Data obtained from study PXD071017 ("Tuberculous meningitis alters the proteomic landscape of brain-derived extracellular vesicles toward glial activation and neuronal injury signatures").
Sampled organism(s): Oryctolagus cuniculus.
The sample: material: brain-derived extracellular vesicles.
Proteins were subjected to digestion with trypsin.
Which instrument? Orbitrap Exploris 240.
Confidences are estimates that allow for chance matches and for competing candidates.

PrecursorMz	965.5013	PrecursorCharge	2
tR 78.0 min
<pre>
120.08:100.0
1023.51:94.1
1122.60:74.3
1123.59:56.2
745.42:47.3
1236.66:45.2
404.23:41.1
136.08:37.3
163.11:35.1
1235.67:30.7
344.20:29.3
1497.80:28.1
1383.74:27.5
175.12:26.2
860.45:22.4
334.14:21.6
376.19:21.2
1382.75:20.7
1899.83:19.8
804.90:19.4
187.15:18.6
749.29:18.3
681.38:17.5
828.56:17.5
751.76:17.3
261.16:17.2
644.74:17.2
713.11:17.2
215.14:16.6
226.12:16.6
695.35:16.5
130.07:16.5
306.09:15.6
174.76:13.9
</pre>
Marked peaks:
y1	175.12
y3	404.23
y6	745.42
y7	860.45
y8	1023.51
y9	1122.60
y10	1235.67
y11	1382.75
b2	215.14
b6	695.35
b3-H2O	344.20
a2	187.15
int FL	261.16
int FAD	334.14
immonium F	120.08
immonium Y	136.08
y10 iso1	1236.66
y11 iso1	1383.74
Candidates: {"ITFADFLVYDILDQTR": "almost certain, 99%"}
Elemental formula: C90H136N20O27; Calculated monoisotopic mass: 1928.9884 Da; Precursor mass error: -0.2 ppm; Matched intensity: 66%; Backbone bonds with an ion: 9 of 15; Species: Oryctolagus cuniculus